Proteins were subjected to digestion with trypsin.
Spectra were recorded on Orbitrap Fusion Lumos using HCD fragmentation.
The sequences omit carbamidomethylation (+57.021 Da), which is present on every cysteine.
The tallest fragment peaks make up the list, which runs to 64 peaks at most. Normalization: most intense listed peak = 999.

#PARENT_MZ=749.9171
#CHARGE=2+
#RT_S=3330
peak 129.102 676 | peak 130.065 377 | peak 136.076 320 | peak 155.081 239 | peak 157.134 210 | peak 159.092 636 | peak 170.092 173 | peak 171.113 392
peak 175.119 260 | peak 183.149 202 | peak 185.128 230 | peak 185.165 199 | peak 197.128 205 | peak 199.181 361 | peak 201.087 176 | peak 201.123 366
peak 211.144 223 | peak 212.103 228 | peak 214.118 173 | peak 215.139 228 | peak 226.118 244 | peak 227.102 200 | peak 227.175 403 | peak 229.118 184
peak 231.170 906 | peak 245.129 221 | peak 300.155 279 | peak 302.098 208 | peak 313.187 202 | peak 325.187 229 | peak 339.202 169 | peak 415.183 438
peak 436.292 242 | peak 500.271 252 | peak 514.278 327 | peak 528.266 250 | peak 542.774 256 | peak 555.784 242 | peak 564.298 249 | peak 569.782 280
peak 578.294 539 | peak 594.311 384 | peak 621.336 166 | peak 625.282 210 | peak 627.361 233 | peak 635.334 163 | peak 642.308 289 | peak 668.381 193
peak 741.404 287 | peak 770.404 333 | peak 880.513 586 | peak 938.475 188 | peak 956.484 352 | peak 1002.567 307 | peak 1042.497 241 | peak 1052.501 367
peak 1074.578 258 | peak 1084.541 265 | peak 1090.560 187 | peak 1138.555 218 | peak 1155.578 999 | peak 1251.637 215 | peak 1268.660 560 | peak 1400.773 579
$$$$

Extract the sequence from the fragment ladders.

Charge 2+ and m/z 749.9171 put the neutral mass of the precursor at 1497.820 Da.

From a start of one proton (1.007), the b ions read from the N-terminal end:
b2 171.113: +170.106 = maybe A + V, or G + L/I; order not shown
b3 300.155: +129.042 = E
b4 415.183: +115.028 = D
b5 528.266: +113.083 = L/I
b6 642.308: +114.042 = N
b7 770.404: +128.096 = K
b8 956.484: +186.080 = W
b9 1084.541: +128.057 = Q
b10 1155.578: +71.037 = A
b11 1268.660: +113.082 = L/I
Subtracting water and the last b ion from MH+: 212.16 = maybe L/I + V; order not shown

The steps fix [170.106 Da]EDLNKWQAL[212.16 Da], where a mass stands for residues that they leave open. L = Leu or Ile.

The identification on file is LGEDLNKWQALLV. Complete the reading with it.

LG weighs 170.106, for the gap of 170.106.
LV weighs 212.152, for the gap of 212.16.
The peptide's calculated mass is 1497.819 Da.

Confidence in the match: 99%
Fragment ions: Imm-W (159.09); b2 (171.11); y2 (231.17); b3 (300.16); int(GED) (302.10); int(QAL) (313.19); b4 (415.18); a5 (500.27); int(KWQA) (514.28); b5 (528.27); b9++ (542.77); b10-NH3++ (569.78); b10++ (578.29); b6-NH3 (625.28); b6 (642.31); precursor-NH3++ (741.40); b7 (770.40); b8-H2O (938.48); b8 (956.48); b9 (1084.54); b10-NH3 (1138.56); b10 (1155.58); b11-NH3 (1251.64); b11 (1268.66)